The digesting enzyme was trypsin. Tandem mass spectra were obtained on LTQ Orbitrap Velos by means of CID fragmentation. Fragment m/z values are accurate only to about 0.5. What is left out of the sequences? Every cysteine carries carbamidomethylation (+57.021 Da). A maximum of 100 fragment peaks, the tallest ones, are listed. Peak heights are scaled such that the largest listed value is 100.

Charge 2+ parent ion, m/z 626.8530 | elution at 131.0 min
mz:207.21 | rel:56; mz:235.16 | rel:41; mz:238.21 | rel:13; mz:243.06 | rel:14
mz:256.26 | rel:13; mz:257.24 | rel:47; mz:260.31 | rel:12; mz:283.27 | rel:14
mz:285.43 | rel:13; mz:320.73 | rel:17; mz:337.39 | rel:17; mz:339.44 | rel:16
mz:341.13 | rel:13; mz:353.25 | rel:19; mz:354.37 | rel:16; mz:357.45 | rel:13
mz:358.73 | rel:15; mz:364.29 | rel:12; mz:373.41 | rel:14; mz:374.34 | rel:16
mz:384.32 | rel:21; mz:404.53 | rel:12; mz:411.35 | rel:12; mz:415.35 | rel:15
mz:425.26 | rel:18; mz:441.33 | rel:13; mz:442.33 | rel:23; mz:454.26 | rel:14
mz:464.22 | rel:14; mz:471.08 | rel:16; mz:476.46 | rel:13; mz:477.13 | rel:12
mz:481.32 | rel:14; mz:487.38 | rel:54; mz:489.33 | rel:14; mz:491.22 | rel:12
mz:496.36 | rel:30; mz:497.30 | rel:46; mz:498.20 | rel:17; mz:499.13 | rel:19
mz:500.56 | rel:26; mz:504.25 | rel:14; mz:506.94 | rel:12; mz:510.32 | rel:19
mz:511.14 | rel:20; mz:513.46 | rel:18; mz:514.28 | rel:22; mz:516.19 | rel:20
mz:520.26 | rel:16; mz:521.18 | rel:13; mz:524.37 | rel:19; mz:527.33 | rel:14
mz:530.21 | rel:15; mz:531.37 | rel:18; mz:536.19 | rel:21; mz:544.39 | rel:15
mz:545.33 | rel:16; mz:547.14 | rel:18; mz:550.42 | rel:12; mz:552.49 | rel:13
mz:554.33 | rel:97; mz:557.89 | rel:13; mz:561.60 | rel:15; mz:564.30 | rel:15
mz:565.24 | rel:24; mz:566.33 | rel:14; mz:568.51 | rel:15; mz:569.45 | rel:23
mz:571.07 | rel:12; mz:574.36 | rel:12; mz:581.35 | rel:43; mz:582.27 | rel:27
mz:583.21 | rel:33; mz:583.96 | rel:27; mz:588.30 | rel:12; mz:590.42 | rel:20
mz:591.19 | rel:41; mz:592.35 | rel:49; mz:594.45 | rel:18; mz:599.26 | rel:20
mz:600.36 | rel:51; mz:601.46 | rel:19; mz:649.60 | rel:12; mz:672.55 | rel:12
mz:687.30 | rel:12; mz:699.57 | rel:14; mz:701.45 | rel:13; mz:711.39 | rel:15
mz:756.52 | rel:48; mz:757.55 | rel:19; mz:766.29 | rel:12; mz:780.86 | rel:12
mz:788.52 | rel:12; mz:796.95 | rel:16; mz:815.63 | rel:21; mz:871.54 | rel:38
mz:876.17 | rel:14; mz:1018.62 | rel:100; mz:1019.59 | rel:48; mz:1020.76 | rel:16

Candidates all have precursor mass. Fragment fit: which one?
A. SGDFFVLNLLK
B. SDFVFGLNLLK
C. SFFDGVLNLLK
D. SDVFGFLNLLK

C
Matched b and y ions per candidate: 9 for A, 6 for B, 13 for C and 8 for D.

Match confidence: almost certain
Explained peaks: 1018.62 -> y9, 554.33 -> b5, 207.21 -> a2, 487.38 -> y4, 600.36 -> y5, 1019.59 -> y9 isotope, 756.52 -> y7, 497.30 -> b4, 235.16 -> b2, 871.54 -> y8, 757.55 -> y7 isotope, 601.46 -> y5 isotope, 498.20 -> b4 isotope, 373.41 -> y3, 699.57 -> y6, 260.31 -> y2, 364.29 -> b3-H2O